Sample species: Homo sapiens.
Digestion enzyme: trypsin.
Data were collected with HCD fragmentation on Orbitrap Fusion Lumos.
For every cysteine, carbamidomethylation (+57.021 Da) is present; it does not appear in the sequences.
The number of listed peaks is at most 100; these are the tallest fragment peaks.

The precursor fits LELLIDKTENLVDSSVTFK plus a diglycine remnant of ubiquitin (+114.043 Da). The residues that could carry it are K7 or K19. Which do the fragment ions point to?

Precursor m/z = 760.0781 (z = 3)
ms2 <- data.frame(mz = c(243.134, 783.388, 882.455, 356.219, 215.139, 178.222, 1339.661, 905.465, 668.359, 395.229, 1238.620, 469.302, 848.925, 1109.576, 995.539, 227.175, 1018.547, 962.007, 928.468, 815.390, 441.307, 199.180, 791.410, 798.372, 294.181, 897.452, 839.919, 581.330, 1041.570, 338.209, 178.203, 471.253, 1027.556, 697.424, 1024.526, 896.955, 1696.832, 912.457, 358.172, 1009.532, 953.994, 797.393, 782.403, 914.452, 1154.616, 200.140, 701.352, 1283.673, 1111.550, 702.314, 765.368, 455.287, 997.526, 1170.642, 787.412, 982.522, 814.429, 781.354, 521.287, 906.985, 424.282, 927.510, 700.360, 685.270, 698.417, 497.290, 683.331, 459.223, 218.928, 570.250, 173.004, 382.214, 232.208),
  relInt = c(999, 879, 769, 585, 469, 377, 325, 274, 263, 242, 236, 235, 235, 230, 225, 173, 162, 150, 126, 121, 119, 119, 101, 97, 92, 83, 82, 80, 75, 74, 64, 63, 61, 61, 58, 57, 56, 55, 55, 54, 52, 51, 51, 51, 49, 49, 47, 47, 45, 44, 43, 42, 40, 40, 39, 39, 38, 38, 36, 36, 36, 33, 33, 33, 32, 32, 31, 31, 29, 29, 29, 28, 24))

Looking at y(7) at 783.388, y(8) at 882.455 and y(12) at 1339.661, the match is with K7, not with K19. K7 is the site: LELLIDK(gg)TENLVDSSVTFK.

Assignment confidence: firm
Matched peaks:
ion	m/z
internal LL-CO	199.180
a(2)	215.139
internal LL	227.175
b(2)	243.134
y(2)	294.181
b(3)-H2O	338.209
b(3)	356.219
internal DK(gg)	358.172
y(3)	395.229
a(4)	441.307
internal LLID	455.287
internal DK(gg)T	459.223
b(4)	469.302
internal IDK(gg)	471.253
y(5)	581.330
y(6)	668.359
y(13)-H2O(2+)	782.403
y(7)	783.388
y(13)(2+)	791.410
y(14)-H2O(2+)	839.919
y(14)(2+)	848.925
y(8)	882.455
y(15)-NH3(2+)	896.955
y(15)-NH3(2+)+i	897.452
y(15)(2+)	905.465
y(16)(2+)	962.007
y(9)	995.539
y(17)(2+)	1018.547
y(10)	1109.576
y(11)	1238.620
b(10)	1283.673
y(12)	1339.661
y(14)	1696.832